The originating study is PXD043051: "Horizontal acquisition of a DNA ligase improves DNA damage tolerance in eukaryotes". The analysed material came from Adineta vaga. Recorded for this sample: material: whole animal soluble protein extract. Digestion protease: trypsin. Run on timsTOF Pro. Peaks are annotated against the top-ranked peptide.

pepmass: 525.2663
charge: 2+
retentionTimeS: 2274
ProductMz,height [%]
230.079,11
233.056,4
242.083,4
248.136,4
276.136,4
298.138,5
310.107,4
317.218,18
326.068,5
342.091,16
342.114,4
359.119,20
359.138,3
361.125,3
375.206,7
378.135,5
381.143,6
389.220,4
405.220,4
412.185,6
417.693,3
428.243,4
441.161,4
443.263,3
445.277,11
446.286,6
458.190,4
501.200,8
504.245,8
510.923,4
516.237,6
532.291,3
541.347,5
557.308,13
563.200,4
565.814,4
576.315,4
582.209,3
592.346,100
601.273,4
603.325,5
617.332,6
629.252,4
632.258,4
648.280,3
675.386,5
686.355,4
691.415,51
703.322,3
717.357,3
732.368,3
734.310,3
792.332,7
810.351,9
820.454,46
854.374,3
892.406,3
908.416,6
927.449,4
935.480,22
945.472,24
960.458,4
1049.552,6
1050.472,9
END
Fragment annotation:
230.079: b2
276.136: int(FQ)
317.218: y3
342.091: b3-NH3
359.119: b3
375.206: int(VFQ)
389.220: int(FQI)
428.243: y4-NH3
441.161: b4-NH3
445.277: y4
458.190: b4
504.245: int(EVFQ)
592.346: y5
691.415: y6
820.454: y7
935.480: y8
Likeliest peptide: NDEVFQIGK
Certainty: 99%
Alternative assignments: n/a
PTMs: none | Molecular formula: C46H72N12O16 | Monoisotopic mass: 1048.5189 Da | Precursor error: -0.8 ppm | Matched intensity: 58% | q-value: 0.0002 | Residues whose order the peaks leave open: I7-K9